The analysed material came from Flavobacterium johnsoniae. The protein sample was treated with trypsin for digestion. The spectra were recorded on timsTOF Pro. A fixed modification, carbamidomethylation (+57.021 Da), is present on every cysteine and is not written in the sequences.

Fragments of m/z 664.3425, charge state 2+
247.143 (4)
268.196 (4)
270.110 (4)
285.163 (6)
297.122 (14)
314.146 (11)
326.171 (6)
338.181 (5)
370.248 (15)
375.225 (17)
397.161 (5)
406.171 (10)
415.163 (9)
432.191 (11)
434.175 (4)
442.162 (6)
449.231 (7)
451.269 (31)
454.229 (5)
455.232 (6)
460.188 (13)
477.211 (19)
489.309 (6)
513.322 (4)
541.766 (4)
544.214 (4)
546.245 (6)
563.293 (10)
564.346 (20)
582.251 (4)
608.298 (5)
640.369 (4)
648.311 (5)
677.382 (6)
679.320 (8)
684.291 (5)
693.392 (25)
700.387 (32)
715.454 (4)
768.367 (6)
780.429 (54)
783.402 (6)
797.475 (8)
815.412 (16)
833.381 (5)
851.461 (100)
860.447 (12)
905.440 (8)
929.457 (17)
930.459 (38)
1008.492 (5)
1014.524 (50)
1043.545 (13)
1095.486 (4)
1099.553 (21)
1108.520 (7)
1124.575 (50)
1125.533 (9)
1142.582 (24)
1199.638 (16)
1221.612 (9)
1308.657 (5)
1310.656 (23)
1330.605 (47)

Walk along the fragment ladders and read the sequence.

The precursor at m/z 664.3425 with charge 2+ has a neutral mass of 1326.670 Da.

y series from the C-terminal end, starting value H2O + H+ (19.018):
y2 338.181: +319.163 = maybe R + Y; order not shown
y3 451.269: +113.088 = L/I
y4 564.346: +113.077 = L/I
y5 693.392: +129.046 = E
y6 780.429: +87.037 = S
y7 851.461: +71.032 = A
y8 1014.524: +163.063 = Y
y9 1142.582: +128.058 = Q
Remainder from the last y ion to MH+: 185.10 = maybe A + N, or G + Q; order not shown

b ladder (N-terminus first), start = proton (1.007):
b? 314.146: +313.139 = a gap, not read here
b? 477.211: +163.065 = Y

The steps fix [gap 185.10]QYASELL[gap 319.163], where a mass stands for residues that they leave open. Mass does not tell L from I, so L stands for either.

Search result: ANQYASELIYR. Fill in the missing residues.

The gap of 185.10 is AN, calculated 185.080.
The gap of 319.163 is YR, calculated 319.164.
Total: 1326.657 Da calculated, 1326.670 Da from the precursor.

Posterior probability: 0.99
Labelled peaks: 338.181 = y(2); 451.269 = y(3); 564.346 = y(4); 693.392 = y(5); 780.429 = y(6); 851.461 = y(7); 1014.524 = y(8); 1142.582 = y(9); 314.146 = b(3); 477.211 = b(4); 1124.575 = y(9)-H2O; 297.122 = b(3)-NH3; 460.188 = b(4)-NH3; 406.171 = internal NQY